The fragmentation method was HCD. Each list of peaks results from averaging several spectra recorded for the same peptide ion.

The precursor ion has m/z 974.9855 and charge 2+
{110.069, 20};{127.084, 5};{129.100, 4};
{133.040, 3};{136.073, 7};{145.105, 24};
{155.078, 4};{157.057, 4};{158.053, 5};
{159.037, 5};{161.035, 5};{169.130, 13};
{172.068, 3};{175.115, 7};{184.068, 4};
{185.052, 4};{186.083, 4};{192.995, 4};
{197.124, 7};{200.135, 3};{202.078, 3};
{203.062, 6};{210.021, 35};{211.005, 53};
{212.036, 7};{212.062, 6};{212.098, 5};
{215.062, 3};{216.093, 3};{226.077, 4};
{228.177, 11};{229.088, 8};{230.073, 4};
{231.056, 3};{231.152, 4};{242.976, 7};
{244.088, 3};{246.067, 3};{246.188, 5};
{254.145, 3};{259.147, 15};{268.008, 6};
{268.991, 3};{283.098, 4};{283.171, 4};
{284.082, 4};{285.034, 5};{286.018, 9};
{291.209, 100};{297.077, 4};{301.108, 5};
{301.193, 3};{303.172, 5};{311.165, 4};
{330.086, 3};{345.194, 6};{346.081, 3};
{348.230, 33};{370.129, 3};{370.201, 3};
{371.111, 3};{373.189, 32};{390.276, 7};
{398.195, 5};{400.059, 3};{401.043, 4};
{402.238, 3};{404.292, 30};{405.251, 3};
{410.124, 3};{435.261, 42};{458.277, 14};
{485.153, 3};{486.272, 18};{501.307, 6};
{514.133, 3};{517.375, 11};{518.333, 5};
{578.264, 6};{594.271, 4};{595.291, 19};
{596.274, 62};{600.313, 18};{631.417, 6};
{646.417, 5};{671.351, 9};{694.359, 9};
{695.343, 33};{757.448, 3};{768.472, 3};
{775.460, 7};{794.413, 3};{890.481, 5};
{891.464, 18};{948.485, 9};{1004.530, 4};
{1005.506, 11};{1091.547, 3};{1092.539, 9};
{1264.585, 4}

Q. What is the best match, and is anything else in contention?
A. [iTRAQ4plex]-NNINAC[Carbamidomethyl]NNDEEIIK[iTRAQ4plex] [confident]

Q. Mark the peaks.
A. immonium C(cam) (133.040) | intact tag (145.105) | a1 (231.152) | b1 (259.147) | y1 (291.209) | a2 (345.194) | b2 (373.189) | y2 (404.292) | a3 (458.277) | b3 (486.272) | y3 (517.375) | b4 (600.313) | y4 (646.417) | b5 (671.351) | y5-H2O (757.448) | y5 (775.460) | y6 (890.481) | y7 (1004.530)

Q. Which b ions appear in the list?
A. b1, b2, b3, b4 and b5.

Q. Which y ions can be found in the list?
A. y1, y2, y3, y4, y5, y6 and y7.